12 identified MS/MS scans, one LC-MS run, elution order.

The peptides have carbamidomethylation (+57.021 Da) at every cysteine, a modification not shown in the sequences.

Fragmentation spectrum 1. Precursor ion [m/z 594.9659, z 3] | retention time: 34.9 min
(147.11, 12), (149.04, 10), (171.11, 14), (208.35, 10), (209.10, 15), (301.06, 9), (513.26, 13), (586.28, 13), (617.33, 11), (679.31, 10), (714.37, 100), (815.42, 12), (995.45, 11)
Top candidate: GIAHLHSDHTPCGRPK
Confidence: probable, 90%
Elemental formula: C75H119N27O22S | Explained intensity: 64% | Bond coverage: 4 of 15 | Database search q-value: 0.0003 | Source protein: TGF-beta receptor type-2 (TGFBR2, P37173) | Taxon: Homo sapiens
Peak assignments:
147.11  y1
714.37  y6
815.42  y7
171.11  b2
209.10  internal AH

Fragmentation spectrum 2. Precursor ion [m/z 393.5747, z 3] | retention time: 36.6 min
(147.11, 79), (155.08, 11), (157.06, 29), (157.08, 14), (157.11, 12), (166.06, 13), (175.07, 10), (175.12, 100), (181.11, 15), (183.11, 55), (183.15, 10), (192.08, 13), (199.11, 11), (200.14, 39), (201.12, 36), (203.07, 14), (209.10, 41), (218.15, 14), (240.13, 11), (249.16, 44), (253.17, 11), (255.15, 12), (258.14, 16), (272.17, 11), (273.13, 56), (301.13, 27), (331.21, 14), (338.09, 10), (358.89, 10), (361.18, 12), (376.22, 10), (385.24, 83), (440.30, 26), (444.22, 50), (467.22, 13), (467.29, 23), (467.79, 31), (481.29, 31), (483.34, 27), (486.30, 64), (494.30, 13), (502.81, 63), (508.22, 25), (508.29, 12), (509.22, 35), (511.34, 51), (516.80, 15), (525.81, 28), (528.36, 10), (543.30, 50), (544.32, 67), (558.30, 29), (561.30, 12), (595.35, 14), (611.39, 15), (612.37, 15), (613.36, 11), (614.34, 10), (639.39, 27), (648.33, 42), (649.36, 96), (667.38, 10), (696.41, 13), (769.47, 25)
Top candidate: RPRRQGRPR
Confidence: probable, 95%
Elemental formula: C47H87N25O11 | Explained intensity: 18% | Bond coverage: 4 of 8 | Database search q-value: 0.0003 | Source protein: NADPH oxidase organizer 1 (NOXO1, Q8NFA2) | Taxon: Homo sapiens
Peak assignments:
175.12  y1
613.36  y5
769.47  y6
385.24  y6++
376.22  b6++
502.81  b8++
157.11  y1-H2O
255.15  y2-NH3
494.30  b8-NH3++

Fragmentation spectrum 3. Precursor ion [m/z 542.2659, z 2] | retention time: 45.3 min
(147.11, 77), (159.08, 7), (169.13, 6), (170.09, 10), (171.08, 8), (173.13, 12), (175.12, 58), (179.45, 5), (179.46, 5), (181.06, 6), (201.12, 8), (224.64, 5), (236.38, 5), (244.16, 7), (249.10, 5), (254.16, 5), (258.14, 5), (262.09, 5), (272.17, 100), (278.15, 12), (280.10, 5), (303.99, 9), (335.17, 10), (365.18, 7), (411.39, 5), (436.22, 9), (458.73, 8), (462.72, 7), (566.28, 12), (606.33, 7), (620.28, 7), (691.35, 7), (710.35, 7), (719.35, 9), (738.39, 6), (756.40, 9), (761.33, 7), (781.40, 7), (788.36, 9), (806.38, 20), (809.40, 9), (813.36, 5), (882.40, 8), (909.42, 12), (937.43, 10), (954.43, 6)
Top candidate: NSDRFVSMK
Confidence: probable, 95%
Elemental formula: C45H74N14O15S | Explained intensity: 30% | Bond coverage: 4 of 8 | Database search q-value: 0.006 | Source protein: Phosphoribosyltransferase domain-containing protein 1 (PRTFDC1, Q9NRG1) | Taxon: Homo sapiens
Peak assignments:
147.11  y1
278.15  y2
365.18  y3
620.28  b5
719.35  b6
806.38  b7
937.43  b8
788.36  b7-H2O
691.35  a6
909.42  a8

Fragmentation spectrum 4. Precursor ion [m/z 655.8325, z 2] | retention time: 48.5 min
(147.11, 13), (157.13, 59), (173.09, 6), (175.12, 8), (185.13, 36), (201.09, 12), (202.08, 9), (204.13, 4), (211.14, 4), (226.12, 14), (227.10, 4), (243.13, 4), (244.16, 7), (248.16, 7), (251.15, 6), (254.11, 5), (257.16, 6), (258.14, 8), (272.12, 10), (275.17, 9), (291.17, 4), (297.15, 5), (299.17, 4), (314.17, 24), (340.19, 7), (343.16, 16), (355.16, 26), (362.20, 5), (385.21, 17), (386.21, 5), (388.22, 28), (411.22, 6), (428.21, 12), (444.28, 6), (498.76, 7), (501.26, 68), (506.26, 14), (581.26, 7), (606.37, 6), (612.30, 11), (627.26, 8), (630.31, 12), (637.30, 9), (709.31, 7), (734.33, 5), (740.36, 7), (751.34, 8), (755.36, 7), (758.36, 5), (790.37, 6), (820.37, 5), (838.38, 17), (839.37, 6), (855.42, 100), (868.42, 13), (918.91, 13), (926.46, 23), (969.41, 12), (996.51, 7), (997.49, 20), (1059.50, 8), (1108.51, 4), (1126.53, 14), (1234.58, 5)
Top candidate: AIEAAPQEPEQK
Confidence: confident, 99%
Elemental formula: C56H91N15O21 | Explained intensity: 66% | Bond coverage: 9 of 11 | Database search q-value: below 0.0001 | Source protein: FLYWCH family member 2 (FLYWCH2, Q96CP2) | Taxon: Homo sapiens
Peak assignments:
147.11  y1
275.17  y2
501.26  y4
630.31  y5
758.36  y6
855.42  y7
428.21  y7++
926.46  y8
997.49  y9
1126.53  y10
185.13  b2
314.17  b3
385.21  b4
257.16  y2-H2O
258.14  y2-NH3
386.21  y3-H2O
612.30  y5-H2O
740.36  y6-H2O
157.13  a2
173.09  internal EA-CO
201.09  internal EA
226.12  internal PQ
227.10  internal EP
243.13  internal IE
254.11  internal EAA-H2O
272.12  internal EAA
297.15  internal APQ
355.16  internal PQE
581.26  internal PQEPE
709.31  internal PQEPEQ

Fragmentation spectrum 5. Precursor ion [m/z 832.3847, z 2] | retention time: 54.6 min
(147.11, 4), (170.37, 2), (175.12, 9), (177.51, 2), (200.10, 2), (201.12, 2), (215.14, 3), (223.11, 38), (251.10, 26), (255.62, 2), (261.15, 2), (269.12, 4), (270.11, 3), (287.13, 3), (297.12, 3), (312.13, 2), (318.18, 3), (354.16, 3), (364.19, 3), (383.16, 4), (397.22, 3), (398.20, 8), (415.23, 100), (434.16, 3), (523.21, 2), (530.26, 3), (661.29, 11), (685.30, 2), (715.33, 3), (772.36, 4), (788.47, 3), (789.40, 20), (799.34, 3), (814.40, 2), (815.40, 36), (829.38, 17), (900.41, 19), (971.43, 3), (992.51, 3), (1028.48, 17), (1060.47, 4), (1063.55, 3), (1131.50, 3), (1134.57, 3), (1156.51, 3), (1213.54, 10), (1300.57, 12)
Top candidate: SYLSGGAGAAGGGGADPGNK
Confidence: confident, 99%
Elemental formula: C68H106N22O27 | Explained intensity: 67% | Bond coverage: 13 of 19 | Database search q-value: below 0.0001 | Source protein: Transcriptional repressor protein YY1 (YY1, P25490) | Taxon: Homo sapiens
Peak assignments:
147.11  y1
261.15  y2
318.18  y3
415.23  y4
530.26  y5
715.33  y8
772.36  y9
829.38  y10
900.41  y11
1028.48  y13
1213.54  y16
1300.57  y17
251.10  b2
364.19  b3
397.22  y4-H2O
398.20  y4-NH3
223.11  a2
200.10  internal AGA
201.12  internal LS
269.12  internal PGN
270.11  internal DPG

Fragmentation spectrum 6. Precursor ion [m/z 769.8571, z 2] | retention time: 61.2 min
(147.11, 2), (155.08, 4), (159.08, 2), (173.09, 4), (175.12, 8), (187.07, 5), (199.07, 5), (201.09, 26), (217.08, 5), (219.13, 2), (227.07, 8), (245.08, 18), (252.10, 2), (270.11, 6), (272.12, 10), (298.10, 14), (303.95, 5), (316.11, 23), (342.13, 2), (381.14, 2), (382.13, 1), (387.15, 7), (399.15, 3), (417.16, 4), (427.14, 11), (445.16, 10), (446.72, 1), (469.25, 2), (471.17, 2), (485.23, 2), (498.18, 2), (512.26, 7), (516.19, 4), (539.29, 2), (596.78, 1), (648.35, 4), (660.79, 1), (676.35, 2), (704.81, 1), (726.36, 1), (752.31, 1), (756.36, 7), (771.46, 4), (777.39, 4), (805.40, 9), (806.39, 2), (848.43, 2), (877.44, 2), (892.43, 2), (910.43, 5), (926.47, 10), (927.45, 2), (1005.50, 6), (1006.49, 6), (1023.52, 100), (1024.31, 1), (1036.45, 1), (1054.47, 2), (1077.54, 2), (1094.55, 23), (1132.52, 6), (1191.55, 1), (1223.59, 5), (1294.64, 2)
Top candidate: EDAEAPGIRDHESL
Confidence: confident, 99%
Elemental formula: C63H99N19O26 | Explained intensity: 78% | Bond coverage: 9 of 13 | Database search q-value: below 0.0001 | Source protein: Hepatoma-derived growth factor (HDGF, P51858) | Taxon: Homo sapiens
Peak assignments:
219.13  y2
485.23  y4
756.36  y6
926.47  y8
1023.52  y9
512.26  y9++
1094.55  y10
1223.59  y11
1294.64  y12
245.08  b2
316.11  b3
445.16  b4
516.19  b5
1054.47  b10
1191.55  b11
660.79  b12++
1005.50  y9-H2O
1006.49  y9-NH3
1077.54  y10-NH3
227.07  b2-H2O
298.10  b3-H2O
427.14  b4-H2O
498.18  b5-H2O
217.08  a2
417.16  a4
155.08  internal PG
159.08  internal DA-CO
173.09  internal AE-CO
187.07  internal DA
201.09  internal AE
272.12  internal AEA
387.15  internal DAEA
539.29  internal PGIRD
676.35  internal PGIRDH

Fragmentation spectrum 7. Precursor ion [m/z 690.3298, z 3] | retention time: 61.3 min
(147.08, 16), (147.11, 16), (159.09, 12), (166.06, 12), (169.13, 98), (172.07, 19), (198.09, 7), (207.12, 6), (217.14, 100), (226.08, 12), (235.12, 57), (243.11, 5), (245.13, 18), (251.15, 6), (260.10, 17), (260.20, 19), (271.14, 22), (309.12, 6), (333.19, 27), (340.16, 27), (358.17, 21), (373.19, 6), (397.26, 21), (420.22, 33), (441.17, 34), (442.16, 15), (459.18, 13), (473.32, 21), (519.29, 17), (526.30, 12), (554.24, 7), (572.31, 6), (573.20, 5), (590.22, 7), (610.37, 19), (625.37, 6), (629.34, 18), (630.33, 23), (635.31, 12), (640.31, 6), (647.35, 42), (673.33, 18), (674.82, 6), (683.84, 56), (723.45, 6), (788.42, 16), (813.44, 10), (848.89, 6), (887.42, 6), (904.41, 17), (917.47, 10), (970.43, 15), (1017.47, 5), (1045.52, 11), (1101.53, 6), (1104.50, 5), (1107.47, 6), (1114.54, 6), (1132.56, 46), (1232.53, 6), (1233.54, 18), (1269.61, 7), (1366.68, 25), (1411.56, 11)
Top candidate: IMQNTDPHSQEYVEHLK
Confidence: confident, 99%
Elemental formula: C89H137N25O30S | Explained intensity: 37% | Bond coverage: 13 of 16 | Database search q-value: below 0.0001
Peak assignments:
147.11  y1
260.20  y2
397.26  y3
526.30  y4
625.37  y5
788.42  y6
917.47  y7
1045.52  y8
1132.56  y9
1269.61  y10
635.31  y10++
1366.68  y11
683.84  y11++
848.89  y14++
245.13  b2
373.19  b3
1114.54  y9-H2O
674.82  y11-H2O++
904.41  y15-NH3++
217.14  a2
459.18  internal QNTD

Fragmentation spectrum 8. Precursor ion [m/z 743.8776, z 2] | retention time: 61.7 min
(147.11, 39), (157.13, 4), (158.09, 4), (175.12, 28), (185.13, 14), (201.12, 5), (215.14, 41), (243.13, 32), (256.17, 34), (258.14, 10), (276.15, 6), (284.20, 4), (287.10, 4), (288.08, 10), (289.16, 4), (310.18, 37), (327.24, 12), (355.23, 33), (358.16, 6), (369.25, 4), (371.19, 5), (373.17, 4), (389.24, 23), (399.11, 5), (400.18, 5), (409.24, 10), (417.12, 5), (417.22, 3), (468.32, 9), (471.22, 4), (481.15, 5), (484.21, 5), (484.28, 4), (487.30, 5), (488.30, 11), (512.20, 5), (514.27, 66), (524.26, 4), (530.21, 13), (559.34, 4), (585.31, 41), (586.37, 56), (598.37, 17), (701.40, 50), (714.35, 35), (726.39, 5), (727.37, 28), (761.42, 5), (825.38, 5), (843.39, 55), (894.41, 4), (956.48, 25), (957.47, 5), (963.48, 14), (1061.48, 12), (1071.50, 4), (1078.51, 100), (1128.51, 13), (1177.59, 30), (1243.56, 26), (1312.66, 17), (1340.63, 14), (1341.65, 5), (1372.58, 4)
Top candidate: RTQIVYSDDVYK
Confidence: confident, 99%
Elemental formula: C66H103N17O22 | Explained intensity: 28% | Bond coverage: 6 of 11 | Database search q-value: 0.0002 | Source protein: Negative elongation factor E (NELFE, P18615) | Taxon: Homo sapiens
Peak assignments:
147.11  y1
310.18  y2
409.24  y3
524.26  y4
598.37  b5
761.42  b6
963.48  b8
1078.51  b9
1177.59  b10
1340.63  b11
1312.66  y11-H2O
1061.48  b9-NH3
481.15  internal YSDD

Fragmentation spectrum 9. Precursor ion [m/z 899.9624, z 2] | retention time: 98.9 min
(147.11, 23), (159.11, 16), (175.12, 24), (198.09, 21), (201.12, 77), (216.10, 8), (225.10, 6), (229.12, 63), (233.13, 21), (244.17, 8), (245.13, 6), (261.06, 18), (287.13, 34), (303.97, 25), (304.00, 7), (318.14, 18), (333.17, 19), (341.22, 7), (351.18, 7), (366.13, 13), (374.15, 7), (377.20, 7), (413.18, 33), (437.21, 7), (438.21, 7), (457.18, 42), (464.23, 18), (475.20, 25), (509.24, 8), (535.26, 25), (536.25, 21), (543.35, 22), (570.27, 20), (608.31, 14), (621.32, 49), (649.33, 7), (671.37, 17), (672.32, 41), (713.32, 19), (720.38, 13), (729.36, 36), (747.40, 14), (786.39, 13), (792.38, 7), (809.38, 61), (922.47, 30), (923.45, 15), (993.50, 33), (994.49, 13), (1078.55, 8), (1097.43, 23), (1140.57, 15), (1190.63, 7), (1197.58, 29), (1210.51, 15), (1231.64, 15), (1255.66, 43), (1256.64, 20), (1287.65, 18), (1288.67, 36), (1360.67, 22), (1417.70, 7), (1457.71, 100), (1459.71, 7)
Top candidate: DLLPYGFAIHHAGMTR
Confidence: probable, 90%
Elemental formula: C82H123N23O21S | Explained intensity: 44% | Bond coverage: 12 of 15 | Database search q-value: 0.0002 | Source protein: U5 small nuclear ribonucleoprotein 200 kDa helicase (SNRNP200, O75643) | Taxon: Homo sapiens
Peak assignments:
175.12  y1
464.23  y4
535.26  y5
672.32  y6
809.38  y7
922.47  y8
993.50  y9
1140.57  y10
1197.58  y11
1360.67  y12
1457.71  y13
729.36  y13++
229.12  b2
201.12  a2
318.14  internal PYG
536.25  internal PYGFA
649.33  internal PYGFAI

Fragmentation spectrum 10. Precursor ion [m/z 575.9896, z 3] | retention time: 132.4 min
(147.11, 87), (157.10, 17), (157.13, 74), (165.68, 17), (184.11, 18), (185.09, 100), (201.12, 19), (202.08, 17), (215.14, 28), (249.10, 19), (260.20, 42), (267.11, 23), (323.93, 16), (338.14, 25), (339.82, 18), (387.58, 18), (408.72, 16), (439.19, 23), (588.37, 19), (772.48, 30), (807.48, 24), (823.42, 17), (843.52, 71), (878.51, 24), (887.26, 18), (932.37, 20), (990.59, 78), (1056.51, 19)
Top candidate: [Acetyl]-AALTAEHFAALQSLLK
Confidence: probable, 90%
Elemental formula: C79H128N20O23 | Explained intensity: 65% | Bond coverage: 7 of 15 | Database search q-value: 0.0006 | Source protein: COMM domain-containing protein 9 (COMMD9, Q9P000) | Taxon: Homo sapiens
Peak assignments:
147.11  y1
260.20  y2
588.37  y5
772.48  y7
843.52  y8
990.59  y9
185.09  b2
157.10  a2
201.12  internal SL
215.14  internal LT
249.10  internal EH-H2O
267.11  internal EH
338.14  internal AEH
439.19  internal TAEH

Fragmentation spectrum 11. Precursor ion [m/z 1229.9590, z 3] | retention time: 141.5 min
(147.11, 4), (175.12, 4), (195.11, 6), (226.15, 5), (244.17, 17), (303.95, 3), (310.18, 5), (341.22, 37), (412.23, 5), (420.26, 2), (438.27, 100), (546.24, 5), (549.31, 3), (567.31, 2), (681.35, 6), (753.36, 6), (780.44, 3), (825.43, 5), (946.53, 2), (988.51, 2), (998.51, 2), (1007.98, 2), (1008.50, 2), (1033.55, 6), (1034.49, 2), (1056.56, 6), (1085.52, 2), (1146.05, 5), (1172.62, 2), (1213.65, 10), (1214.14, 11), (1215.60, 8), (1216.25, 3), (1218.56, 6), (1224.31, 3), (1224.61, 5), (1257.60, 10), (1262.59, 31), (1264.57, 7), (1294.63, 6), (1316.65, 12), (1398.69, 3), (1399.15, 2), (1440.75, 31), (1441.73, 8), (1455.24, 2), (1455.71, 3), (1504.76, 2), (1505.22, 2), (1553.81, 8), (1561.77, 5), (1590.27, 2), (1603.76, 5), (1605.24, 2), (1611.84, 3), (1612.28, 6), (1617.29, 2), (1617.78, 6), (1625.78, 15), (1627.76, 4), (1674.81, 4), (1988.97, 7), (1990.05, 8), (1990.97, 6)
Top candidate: TPGRPLSSYGMDSRPPMAIFELLDYIVNEPPPK
Confidence: probable, 90%
Elemental formula: C167H259N41O49S2 | Explained intensity: 58% | Bond coverage: 14 of 32 | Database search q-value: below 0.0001 | Source protein: Dual specificity mitogen-activated protein kinase kinase 1 (MAP2K1, Q02750) | Taxon: Homo sapiens
Peak assignments:
147.11  y1
244.17  y2
341.22  y3
438.27  y4
567.31  y5
681.35  y6
780.44  y7
1056.56  y9
1213.65  y21++
1590.27  y28++
412.23  b4
1262.59  b12
753.36  b14++
1007.98  b19++
1146.05  b21++
1316.65  b24++
1625.78  b29++
226.15  y2-H2O
420.26  y4-H2O
549.31  y5-H2O
998.51  b10-H2O
1617.29  b29-NH3++
195.11  internal PP
1617.78  b29-NH3++ M+1

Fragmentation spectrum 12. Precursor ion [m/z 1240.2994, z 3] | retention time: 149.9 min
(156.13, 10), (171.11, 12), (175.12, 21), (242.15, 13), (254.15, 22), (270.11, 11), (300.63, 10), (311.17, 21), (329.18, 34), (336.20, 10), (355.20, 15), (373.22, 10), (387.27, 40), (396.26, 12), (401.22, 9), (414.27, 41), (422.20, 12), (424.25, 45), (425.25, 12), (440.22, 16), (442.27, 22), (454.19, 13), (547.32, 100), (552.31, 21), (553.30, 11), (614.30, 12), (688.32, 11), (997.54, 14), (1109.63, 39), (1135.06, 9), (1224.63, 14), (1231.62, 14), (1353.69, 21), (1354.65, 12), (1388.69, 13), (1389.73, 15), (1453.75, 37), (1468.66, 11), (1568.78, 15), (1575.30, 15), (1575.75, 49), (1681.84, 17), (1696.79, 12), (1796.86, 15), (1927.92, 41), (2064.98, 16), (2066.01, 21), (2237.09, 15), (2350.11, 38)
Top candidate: GTLGLQPGDSALFINGLHMDLDTQDIFSLFDVLR
Confidence: probable, 90%
Elemental formula: C167H260N42O52S | Explained intensity: 57% | Bond coverage: 12 of 33 | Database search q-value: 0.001 | Source protein: UDP-glucose:glycoprotein glucosyltransferase 1 (UGGT1, Q9NYU2) | Taxon: Homo sapiens
Peak assignments:
175.12  y1
387.27  y3
425.25  y7++
1109.63  y9
1453.75  y12
1568.78  y13
1927.92  y16
2064.98  y17
1231.62  y21++
1575.30  y28++
329.18  b4
442.27  b5
373.22  y6-NH3++
1388.69  y24-NH3++
254.15  b3-H2O
311.17  b4-H2O
424.25  b5-H2O
552.31  b6-H2O
553.30  b6-NH3
1353.69  b14-NH3
2350.11  b23-NH3
414.27  a5
171.11  internal LG
242.15  internal LQ
270.11  internal PGD

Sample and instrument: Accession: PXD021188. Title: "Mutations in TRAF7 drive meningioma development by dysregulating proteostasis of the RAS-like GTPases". Origin (species): Homo sapiens. Tryptic digests of meningeal cells; about 3 µg peptides on an Ultimate 3000 RSLCnano with in-house C18 column and 140 min gradient, coupled to a Q Exactive HF; data-dependent top-16 acquisition, positive mode, HCD. Proteolysis was carried out with trypsin. Spectrometer: Q Exactive HF.